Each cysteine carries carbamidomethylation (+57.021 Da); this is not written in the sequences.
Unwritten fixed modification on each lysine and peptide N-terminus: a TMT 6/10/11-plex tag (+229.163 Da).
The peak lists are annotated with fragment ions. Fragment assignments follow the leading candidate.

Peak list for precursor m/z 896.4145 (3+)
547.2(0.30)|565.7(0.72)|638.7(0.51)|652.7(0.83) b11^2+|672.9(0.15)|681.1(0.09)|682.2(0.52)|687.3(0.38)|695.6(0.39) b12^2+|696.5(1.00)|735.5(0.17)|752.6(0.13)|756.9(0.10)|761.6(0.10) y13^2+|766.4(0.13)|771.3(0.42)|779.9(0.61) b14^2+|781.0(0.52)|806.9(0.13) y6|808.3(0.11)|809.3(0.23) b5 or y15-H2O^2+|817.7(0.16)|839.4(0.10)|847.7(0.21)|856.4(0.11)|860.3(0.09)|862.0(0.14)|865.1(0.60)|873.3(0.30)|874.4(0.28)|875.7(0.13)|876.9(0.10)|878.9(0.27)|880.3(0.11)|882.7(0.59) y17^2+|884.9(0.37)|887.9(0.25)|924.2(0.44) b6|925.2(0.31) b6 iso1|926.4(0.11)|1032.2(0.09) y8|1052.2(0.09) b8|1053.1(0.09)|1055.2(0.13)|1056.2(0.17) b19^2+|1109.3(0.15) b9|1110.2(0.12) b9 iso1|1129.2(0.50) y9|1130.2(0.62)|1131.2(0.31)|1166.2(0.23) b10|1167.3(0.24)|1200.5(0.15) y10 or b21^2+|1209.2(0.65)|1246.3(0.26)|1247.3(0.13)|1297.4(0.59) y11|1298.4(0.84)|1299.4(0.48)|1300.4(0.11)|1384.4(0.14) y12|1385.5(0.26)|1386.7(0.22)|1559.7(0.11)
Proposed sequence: YTGEEDGAGGHSPAPPQTEECLR [near certain]
Modifications: only the fixed ones | Precursor error: +3.1 ppm | Matched intensity: 31% | Backbone bonds with an ion: 10 of 22 | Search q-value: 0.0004 | Measured neutral mass: 2686.222 Da | Stretches of unproven order: Y1-D6, G7-A8, P13-A14, P16-Q17, T18-E19, E20-R23

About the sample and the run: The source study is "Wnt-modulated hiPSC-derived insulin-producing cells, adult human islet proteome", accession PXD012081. The biological material was derived from Homo sapiens. The proteins were cleaved with trypsin. Instrument = Orbitrap Fusion; fragmentation = CID. The fragment scans are low resolution (about ±0.5 m/z).